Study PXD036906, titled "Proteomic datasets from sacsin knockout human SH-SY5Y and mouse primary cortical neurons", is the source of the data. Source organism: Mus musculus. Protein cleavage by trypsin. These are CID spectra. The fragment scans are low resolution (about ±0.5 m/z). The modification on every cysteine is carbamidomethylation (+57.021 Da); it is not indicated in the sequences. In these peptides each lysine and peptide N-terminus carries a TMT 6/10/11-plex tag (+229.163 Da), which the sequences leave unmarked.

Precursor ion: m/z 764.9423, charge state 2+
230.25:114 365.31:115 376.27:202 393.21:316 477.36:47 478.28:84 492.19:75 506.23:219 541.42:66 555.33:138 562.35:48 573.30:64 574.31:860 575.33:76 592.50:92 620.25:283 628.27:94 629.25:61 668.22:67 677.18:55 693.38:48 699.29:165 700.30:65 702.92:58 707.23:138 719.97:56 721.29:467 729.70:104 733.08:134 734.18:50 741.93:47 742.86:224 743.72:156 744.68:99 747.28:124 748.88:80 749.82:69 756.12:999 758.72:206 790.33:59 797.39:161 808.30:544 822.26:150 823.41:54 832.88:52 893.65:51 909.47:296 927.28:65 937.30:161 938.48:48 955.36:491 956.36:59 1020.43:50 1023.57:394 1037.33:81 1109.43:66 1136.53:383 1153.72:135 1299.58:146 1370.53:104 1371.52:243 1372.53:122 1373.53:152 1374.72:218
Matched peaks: [(376.27, "y1 +K"), (477.36, "y2 +T"), (574.31, "y3 +P"), (909.47, "y6 +TSF"), (1023.57, "y7 +N"), (1136.53, "y8 +I"), (393.21, "b1 +Y"), (506.23, "b2 +I"), (620.25, "b3 +N"), (955.36, "b6 +TSF"), (937.30, "b6-H2O"), (478.28, "a2"), (693.38, "a4"), (721.29, "y4 or b4"), (808.30, "y5 or b5"), (756.12, "precursor-H2O++"), (575.33, "y3 iso1"), (956.36, "b6 iso1")]
Rank 1: YINTSFPTK
Chance of being right: 0.99
Modified residues: only the fixed ones
Formula: C66[13C]8H115N13[15N]2O19
Monoisotopic mass: 1527.8703 Da
Mass error: -0.1 ppm
Share of listed intensity explained: 56%
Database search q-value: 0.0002
Taxon: Mus musculus
Order not shown by the fragments: T4-F6